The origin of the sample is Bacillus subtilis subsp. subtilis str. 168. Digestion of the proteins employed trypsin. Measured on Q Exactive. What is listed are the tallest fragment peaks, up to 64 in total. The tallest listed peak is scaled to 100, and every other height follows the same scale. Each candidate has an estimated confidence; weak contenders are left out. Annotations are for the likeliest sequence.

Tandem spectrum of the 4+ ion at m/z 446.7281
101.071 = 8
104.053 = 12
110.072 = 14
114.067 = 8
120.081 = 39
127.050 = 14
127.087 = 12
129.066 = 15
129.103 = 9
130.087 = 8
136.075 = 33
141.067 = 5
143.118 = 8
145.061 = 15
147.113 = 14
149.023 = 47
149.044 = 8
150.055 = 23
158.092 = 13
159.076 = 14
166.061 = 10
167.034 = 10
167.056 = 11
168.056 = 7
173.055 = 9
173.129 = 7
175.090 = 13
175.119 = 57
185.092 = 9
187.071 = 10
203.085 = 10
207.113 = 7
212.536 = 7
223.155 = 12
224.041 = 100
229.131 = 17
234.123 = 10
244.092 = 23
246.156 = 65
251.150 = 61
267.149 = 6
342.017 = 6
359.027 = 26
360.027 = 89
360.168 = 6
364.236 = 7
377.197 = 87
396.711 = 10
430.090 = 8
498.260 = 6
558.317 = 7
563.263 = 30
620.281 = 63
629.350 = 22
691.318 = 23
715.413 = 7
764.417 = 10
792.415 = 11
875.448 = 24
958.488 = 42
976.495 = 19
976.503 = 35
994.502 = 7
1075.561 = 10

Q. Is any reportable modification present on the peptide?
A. The answer is no.

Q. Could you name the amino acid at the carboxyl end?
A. Residue: arginine (R).

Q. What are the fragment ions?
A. 101.07 [int(AG-CO)] | 104.05 [Imm-M] | 110.07 [Imm-H] | 129.07 [int(AG)] | 136.08 [Imm-Y] | 145.06 [int(GD-CO)] | 158.09 [y1-NH3] | 159.08 [int(DA-CO)] | 173.06 [int(GD)] | 175.09 [int(AM-CO)] | 175.12 [y1] | 187.07 [int(DA)] | 203.09 [int(AM)] | 223.16 [a2] | 229.13 [y2-NH3] | 244.09 [int(AGD)] | 246.16 [y2] | 251.15 [b2] | 360.17 [y3-NH3] | 364.24 [b3] | 377.20 [y3] | 396.71 [b7++] | 558.32 [b5] | 563.26 [y5] | 620.28 [y6] | 629.35 [b6] | 691.32 [y7] | 764.42 [a7] | 792.42 [b7] | 875.45 [b8-H2O] | 976.50 [b9-H2O] | 994.50 [b9] | 1075.56 [b10-H2O]

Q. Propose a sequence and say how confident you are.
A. LHIGHAYTTVAGDAMAR
Posterior probability: 99%

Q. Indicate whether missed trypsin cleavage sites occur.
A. Zero.

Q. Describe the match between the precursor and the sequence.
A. The expected m/z is 446.7282, making the error -0.1 ppm.

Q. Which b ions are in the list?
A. b2, b3, b5, b6, b7 and b9.